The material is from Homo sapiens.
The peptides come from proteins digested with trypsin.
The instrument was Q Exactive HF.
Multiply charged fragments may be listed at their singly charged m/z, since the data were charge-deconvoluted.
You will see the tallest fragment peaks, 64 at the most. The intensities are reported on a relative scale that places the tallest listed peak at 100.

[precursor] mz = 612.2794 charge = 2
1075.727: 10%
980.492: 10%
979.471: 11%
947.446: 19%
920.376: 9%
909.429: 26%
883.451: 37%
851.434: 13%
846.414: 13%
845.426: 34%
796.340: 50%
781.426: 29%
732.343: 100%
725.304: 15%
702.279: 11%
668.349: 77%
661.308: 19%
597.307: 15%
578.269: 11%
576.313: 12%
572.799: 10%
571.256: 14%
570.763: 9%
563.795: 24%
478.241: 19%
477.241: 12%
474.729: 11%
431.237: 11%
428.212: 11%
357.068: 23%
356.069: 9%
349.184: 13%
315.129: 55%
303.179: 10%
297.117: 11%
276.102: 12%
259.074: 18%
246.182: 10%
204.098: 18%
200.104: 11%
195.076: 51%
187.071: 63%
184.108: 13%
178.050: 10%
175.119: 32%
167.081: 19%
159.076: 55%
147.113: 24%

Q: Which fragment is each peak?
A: y1+ 175.119, y2+ 303.179, y3+ 431.237, y4+ 578.269, y5+ 725.304, y6+ 796.340, y7+ 909.429, b2+ 187.071, b3+ 315.129, b4+ 428.212, y5-CH4SO+ 661.308, y6-CH4SO+ 732.343, y7-CH4SO+ 845.426, b3-H2O+ 297.117, a2+ 159.076

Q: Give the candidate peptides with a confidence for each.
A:
#1 DAQIAM[Oxidation]M[Oxidation]QQR (prob. 99%)

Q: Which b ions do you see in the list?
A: b2, b3 and b4.